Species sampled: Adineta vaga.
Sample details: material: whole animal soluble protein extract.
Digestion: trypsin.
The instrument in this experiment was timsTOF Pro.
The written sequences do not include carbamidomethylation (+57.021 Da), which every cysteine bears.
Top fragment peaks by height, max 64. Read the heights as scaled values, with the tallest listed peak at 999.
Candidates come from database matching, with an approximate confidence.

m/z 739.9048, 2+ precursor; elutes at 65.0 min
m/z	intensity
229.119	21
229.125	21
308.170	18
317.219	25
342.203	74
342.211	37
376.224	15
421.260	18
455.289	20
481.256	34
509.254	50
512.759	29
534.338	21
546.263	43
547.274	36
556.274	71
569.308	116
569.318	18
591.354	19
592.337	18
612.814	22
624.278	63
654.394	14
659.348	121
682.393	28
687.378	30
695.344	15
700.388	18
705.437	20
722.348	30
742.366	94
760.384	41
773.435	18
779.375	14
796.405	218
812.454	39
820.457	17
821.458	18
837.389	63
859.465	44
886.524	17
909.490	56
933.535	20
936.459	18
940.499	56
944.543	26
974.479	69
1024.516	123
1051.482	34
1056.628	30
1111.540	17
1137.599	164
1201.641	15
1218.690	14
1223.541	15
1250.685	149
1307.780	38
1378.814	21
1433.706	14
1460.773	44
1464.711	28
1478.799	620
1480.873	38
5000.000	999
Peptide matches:
- DILLDIHLNEQR | firm
Modifications: none | Chemical formula: C64H107N19O21 | Calculated mass: 1477.7889 Da | Intensity explained: 43% | Cleavages seen: 8 of 11 | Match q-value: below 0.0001 | Observed mass: 1477.795 Da
Explained peaks: 229.119 = b2+; 342.203 = b3+; 455.289 = b4+; 512.759 = y8++; 546.263 = y4+; 569.308 = y9++; 659.348 = y5+; 682.393 = y11++; 779.375 = y6-NH3+; 796.405 = y6+; 820.457 = b7+; 909.490 = y7+; 933.535 = b8+; 1024.516 = y8+; 1137.599 = y9+; 1250.685 = y10+; 1478.799 = parent+
Another precursor seems to contribute: VAHLLGIEAAELIK [z=2] - 308.170 = b3+; 534.338 = b5+; 773.435 = y7+; 886.524 = y8+; 1056.628 = y10+